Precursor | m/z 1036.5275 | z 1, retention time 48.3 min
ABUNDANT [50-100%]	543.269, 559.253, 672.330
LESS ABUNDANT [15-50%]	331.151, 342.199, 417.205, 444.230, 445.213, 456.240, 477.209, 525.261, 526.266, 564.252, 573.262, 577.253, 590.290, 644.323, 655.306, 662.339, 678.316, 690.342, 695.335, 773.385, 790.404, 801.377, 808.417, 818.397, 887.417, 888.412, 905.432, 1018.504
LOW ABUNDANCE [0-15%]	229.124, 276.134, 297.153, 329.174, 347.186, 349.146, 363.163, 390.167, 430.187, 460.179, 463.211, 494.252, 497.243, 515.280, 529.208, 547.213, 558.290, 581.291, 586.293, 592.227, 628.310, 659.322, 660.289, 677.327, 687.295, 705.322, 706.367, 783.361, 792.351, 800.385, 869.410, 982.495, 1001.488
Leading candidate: DIINSFQSI
ID confidence: 99%
Close rivals: none in contention
Chemical formula: C46H73N11O16
Precursor error: -3.3 ppm
Explained intensity: 59%
Cleavages seen: 7 of 8
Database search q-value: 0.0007
Source protein: General transcription factor IIH subunit 1 (GTF2H1, P32780)
Taxon: Homo sapiens
Peak annotations: 347.186 y3; 494.252 y4; 581.291 y5; 695.335 y6; 808.417 y7; 342.199 b3; 456.240 b4; 543.269 b5; 690.342 b6; 818.397 b7; 905.432 b8; 329.174 y3-H2O; 564.252 y5-NH3; 677.327 y6-H2O; 678.316 y6-NH3; 790.404 y7-H2O; 525.261 b5-H2O; 672.330 b6-H2O; 800.385 b7-H2O; 801.377 b7-NH3; 887.417 b8-H2O; 888.412 b8-NH3; 515.280 a5; 662.339 a6; 1018.504 parent-H2O; 276.134 internal FQ; 349.146 internal NSF; 363.163 internal SFQ; 477.209 internal NSFQ

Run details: Biological source: Homo sapiens. Enzyme field: none; sample not digested. Instrument | Bruker Daltonics timsTOF series.